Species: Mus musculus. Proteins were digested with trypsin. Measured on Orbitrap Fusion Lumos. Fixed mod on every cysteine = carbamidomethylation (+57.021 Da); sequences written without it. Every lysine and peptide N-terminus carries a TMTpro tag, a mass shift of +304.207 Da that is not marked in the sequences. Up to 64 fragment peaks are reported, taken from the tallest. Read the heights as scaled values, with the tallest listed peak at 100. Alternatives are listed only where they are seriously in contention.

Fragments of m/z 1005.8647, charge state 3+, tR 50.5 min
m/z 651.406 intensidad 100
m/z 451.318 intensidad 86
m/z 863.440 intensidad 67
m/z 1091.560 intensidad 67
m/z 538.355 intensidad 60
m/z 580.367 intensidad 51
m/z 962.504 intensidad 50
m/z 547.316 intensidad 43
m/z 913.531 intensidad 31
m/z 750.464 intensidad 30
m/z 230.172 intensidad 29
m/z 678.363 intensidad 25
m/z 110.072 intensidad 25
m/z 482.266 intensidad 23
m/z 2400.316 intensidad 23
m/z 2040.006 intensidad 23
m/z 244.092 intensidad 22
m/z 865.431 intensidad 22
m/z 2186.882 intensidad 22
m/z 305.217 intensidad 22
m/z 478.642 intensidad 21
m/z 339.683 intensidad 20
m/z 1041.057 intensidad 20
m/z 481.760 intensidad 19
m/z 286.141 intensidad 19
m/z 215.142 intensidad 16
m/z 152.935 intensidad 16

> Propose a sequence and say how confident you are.
NQMGQVEIEDQVEGLQYVAEK [99%]

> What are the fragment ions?
244.092 → int DQ
286.141 → int VEG
305.217 → intact tag
451.318 → y1
547.316 → b2
580.367 → y2
651.406 → y3
678.363 → b3
750.464 → y4
863.440 → b5
913.531 → y5
962.504 → b6
1091.560 → b7

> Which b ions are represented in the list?
b2, b3, b5, b6 and b7.

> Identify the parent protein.
Dipeptidyl peptidase 9 (Dpp9, Q8BVG4), residues 694 to 714.

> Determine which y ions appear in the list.
y1, y2, y3, y4 and y5.